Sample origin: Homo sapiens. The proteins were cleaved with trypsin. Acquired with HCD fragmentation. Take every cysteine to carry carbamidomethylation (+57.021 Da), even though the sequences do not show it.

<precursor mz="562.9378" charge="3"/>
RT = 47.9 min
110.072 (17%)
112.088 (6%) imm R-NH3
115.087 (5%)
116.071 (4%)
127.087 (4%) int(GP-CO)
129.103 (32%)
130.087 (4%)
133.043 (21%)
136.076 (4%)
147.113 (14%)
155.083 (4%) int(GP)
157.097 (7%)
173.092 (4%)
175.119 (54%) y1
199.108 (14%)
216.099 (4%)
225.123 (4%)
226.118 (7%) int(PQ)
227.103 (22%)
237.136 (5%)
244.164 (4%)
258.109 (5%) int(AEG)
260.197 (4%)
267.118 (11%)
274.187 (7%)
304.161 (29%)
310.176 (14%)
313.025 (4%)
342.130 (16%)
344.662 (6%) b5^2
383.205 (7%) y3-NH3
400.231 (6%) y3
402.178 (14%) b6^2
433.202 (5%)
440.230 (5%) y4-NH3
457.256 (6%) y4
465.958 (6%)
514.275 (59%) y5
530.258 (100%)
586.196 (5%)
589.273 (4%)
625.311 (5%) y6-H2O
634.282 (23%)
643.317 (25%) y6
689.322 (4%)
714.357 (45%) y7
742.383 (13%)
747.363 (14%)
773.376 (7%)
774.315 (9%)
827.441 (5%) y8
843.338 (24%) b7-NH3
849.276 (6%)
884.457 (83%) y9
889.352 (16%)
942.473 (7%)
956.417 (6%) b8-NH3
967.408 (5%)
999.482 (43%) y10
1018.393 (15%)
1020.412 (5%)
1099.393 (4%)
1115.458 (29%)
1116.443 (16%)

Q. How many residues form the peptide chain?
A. 15 residues.

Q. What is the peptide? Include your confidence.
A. RREMDDGLAEGGPQR, almost certain

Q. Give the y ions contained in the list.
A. y1, y3, y4, y5, y6, y7, y8, y9 and y10.

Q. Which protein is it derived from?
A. Protein lin-37 homolog (LIN37, Q96GY3), residues 77 to 91.

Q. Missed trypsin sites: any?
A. 2, after R1 and R2.

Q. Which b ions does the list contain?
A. b5 and b6.